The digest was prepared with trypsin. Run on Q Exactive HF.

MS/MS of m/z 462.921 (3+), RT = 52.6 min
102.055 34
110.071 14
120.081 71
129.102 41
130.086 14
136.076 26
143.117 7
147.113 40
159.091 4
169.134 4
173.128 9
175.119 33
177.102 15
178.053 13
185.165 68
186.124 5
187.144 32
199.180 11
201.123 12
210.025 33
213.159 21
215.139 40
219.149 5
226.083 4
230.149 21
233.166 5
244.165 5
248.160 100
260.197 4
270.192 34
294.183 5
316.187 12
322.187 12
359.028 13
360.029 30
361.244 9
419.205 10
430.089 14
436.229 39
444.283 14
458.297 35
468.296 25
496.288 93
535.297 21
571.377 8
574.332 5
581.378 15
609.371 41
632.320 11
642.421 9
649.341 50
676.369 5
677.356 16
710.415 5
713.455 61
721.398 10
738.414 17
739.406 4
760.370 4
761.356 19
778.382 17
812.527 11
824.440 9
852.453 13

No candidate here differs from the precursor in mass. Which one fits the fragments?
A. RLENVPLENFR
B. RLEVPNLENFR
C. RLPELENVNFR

C, that is, RLPELENVNFR. Matching b and y ions: 4 for A, 4 for B and 11 for C.

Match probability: 0.99
Peak identities: y1 = 175.119 | y2 = 322.187 | y3 = 436.229 | y4 = 535.297 | y5 = 649.341 | y6 = 778.382 | b2 = 270.192 | b4 = 496.288 | b5 = 609.371 | b6 = 738.414 | b7 = 852.453 | y3-NH3 = 419.205 | y5-NH3 = 632.320 | y6-H2O = 760.370 | y6-NH3 = 761.356 | a4 = 468.296 | a5 = 581.378 | a6 = 710.415 | imm(E) = 102.055 | imm(F) = 120.081